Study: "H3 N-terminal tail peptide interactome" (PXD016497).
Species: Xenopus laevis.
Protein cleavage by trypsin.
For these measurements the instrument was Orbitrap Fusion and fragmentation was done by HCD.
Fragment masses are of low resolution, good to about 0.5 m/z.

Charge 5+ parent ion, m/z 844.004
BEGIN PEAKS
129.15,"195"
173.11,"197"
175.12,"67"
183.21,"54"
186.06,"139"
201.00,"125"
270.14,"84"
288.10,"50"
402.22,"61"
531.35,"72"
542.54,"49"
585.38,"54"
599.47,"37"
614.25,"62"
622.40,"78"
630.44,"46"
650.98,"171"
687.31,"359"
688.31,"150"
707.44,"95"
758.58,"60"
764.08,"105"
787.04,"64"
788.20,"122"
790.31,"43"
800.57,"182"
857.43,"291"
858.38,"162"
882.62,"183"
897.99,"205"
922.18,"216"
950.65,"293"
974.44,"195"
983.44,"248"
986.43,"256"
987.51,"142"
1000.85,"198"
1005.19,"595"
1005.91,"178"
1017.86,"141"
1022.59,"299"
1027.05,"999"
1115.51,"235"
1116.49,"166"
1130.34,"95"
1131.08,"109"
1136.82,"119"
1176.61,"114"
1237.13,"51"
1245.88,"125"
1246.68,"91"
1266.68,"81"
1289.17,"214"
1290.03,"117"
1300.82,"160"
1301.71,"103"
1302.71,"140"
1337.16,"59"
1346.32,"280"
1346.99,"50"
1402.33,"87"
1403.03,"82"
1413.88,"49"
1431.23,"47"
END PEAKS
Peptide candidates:
* ISSMNSAHCEHVEDEGESRYVLTDIIGKEEGIGVENLR, probability 99%
PTMs: none | Intensity explained: 35% | Bonds covered: 17 of 37 | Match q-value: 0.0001 | Source protein: acetyl-CoA carboxylase (LOC108715603, A0A1L8HZX3) | Residues: 1840-1877
What each peak is: a_2 = 173.11; y_1 = 175.12; b_2-H2O = 183.21; b_2 = 201.00; b_3-H2O or y_2-H2O = 270.14; y_3 = 402.22; y_4 = 531.35; b_11++ = 599.47; y_11++ = 622.40; y_5 = 630.44; y_12++ = 650.98; y_6 = 687.31; y_6 13C = 688.31; y_13++ = 707.44; y_14++ = 764.08; y_8 = 857.43; y_8 13C = 858.38; y_26+++ = 974.44; y_9 = 986.43; y_9 13C = 987.51; y_10 = 1115.51; y_10 13C = 1116.49; y_30+++ = 1130.34; y_22++ = 1245.88; b_25++ = 1402.33; y_13 = 1413.88